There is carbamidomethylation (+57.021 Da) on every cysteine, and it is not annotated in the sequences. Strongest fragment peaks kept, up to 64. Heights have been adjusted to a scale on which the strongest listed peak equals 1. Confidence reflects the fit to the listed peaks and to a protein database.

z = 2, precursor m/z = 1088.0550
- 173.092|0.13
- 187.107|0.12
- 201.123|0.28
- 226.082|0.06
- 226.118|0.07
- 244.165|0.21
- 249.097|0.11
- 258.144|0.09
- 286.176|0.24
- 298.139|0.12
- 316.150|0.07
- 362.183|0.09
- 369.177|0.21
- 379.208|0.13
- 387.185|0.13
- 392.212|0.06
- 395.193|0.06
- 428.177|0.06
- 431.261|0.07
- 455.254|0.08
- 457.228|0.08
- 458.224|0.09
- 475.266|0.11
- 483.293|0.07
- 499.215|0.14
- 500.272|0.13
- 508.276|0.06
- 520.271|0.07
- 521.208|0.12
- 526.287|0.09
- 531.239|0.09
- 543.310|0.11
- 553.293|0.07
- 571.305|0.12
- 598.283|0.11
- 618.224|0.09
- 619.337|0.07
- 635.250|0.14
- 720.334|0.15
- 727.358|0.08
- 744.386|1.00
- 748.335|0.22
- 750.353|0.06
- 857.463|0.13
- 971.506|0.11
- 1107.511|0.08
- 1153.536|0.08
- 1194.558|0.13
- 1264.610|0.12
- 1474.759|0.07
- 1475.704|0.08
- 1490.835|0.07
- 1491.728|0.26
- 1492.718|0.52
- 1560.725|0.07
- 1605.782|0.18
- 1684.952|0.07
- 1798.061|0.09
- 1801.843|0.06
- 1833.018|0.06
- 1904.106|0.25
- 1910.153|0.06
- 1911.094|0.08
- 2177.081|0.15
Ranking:
* AN(+0.98)VTALLPMYENLPSENAVK: 85%
Modified residues: deamidation on N2
Elemental formula: C96H155N23O32S
Error: +1.2 ppm
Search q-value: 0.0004
From protein: Cytosol aminopeptidase domain-containing protein (g.27273, A0A1B6GLC1)
Residues: 238-257
Observed mass: 2174.095 Da
What each peak is:
- 173.092|0.13 ?
- 187.107|0.12 ?
- 201.123|0.28 ?
- 226.082|0.06 ?
- 226.118|0.07 ?
- 244.165|0.21 ?
- 249.097|0.11 ?
- 258.144|0.09 a3
- 286.176|0.24 internal TAL
- 298.139|0.12 internal N(+0.98)VT-H2O
- 316.150|0.07 internal N(+0.98)VT
- 362.183|0.09 ?
- 369.177|0.21 b4-H2O
- 379.208|0.13 ?
- 387.185|0.13 b4
- 392.212|0.06 ?
- 395.193|0.06 ?
- 428.177|0.06 internal PSEN
- 431.261|0.07 y4
- 455.254|0.08 ?
- 457.228|0.08 ?
- 458.224|0.09 b5
- 475.266|0.11 ?
- 483.293|0.07 ?
- 499.215|0.14 internal PSENA
- 500.272|0.13 ?
- 508.276|0.06 ?
- 520.271|0.07 ?
- 521.208|0.12 ?
- 526.287|0.09 ?
- 531.239|0.09 ?
- 543.310|0.11 a6
- 553.293|0.07 b6-H2O
- 571.305|0.12 b6
- 598.283|0.11 internal PSENAV
- 618.224|0.09 ?
- 619.337|0.07 ?
- 635.250|0.14 internal PMYEN
- 720.334|0.15 ?
- 727.358|0.08 y7-NH3
- 744.386|1.00 y7
- 748.335|0.22 ?
- 750.353|0.06 ?
- 857.463|0.13 y8
- 971.506|0.11 y9
- 1107.511|0.08 ?
- 1153.536|0.08 ?
- 1194.558|0.13 ?
- 1264.610|0.12 ?
- 1474.759|0.07 ?
- 1475.704|0.08 ?
- 1490.835|0.07 ?
- 1491.728|0.26 y13
- 1492.718|0.52 ?
- 1560.725|0.07 ?
- 1605.782|0.18 ?
- 1684.952|0.07 ?
- 1798.061|0.09 ?
- 1801.843|0.06 ?
- 1833.018|0.06 ?
- 1904.106|0.25 ?
- 1910.153|0.06 ?
- 1911.094|0.08 ?
- 2177.081|0.15 ?

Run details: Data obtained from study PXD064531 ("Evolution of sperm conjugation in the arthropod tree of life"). Sample details: organism: Cuerna striata; material: spermatostyles (pooled from several males); extract: SDS-PAGE gel slice, in-gel tryptic digest; fraction: gel slice 3. Proteins were cut into peptides with trypsin. MS/MS acquired on Orbitrap Fusion Lumos.